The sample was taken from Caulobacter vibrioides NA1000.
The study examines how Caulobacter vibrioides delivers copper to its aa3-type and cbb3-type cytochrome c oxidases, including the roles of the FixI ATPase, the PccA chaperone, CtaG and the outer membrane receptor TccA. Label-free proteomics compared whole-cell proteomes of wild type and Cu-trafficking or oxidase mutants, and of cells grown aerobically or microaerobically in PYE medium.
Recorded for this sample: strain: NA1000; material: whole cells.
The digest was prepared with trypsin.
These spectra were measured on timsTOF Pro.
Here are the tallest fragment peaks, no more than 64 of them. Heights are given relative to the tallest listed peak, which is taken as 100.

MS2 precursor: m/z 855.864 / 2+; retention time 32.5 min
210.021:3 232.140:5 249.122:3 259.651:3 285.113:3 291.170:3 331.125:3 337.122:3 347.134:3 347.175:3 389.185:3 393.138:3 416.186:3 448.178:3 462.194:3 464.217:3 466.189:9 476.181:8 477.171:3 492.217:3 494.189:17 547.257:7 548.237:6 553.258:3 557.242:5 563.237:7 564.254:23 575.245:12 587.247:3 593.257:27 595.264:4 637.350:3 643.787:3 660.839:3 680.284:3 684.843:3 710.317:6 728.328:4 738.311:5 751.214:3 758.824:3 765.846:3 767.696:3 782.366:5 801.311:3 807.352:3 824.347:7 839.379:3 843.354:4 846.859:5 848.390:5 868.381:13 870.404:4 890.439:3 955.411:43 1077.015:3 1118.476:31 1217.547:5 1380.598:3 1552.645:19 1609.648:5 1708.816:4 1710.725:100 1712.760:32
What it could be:
  TGN[Deamidated]GYVYSSAFTDDGR, probability 0.98
Mods: deamidation on N3; Formula: C73H103N19O29; Share of listed intensity explained: 61%; Bonds covered: 10 of 15; Source protein: Pyridine nucleotide-disulfide oxidoreductase (CCNA_01598, A0A0H3C8H6); Residues: 278-293; Species: Caulobacter vibrioides; Precursor neutral mass: 1709.713 Da; Residues whose order the peaks leave open: T1-G2, N3-G4, S9-A10, G15-R16
Assigned peaks:
210.021 3 unknown
232.140 5 y2
249.122 3 FT internal
259.651 3 unknown
285.113 3 unknown
291.170 3 unknown
331.125 3 b4
337.122 3 unknown
347.134 3 unknown
347.175 3 unknown
389.185 3 unknown
393.138 3 GN[Deamidated]GY internal
416.186 3 unknown
448.178 3 unknown
462.194 3 y4
464.217 3 unknown
466.189 9 unknown
476.181 8 b5-18
477.171 3 unknown
492.217 3 unknown
494.189 17 b5
547.257 7 unknown
548.237 6 unknown
553.258 3 unknown
557.242 5 unknown
563.237 7 y5
564.254 23 unknown
575.245 12 b6-18
587.247 3 unknown
593.257 27 b6
595.264 4 unknown
637.350 3 unknown
643.787 3 unknown
660.839 3 unknown
680.284 3 unknown
684.843 3 unknown
710.317 6 y6
728.328 4 unknown
738.311 5 b7-18
751.214 3 unknown
758.824 3 unknown
765.846 3 unknown
767.696 3 unknown
782.366 5 unknown
801.311 3 unknown
807.352 3 unknown
824.347 7 unknown
839.379 3 unknown
843.354 4 b8
846.859 5 prec-18^2+
848.390 5 unknown
868.381 13 y8
870.404 4 unknown
890.439 3 unknown
955.411 43 y9
1077.015 3 unknown
1118.476 31 y10
1217.547 5 y11
1380.598 3 y12
1552.645 19 y14
1609.648 5 unknown
1708.816 4 unknown
1710.725 100 prec
1712.760 32 unknown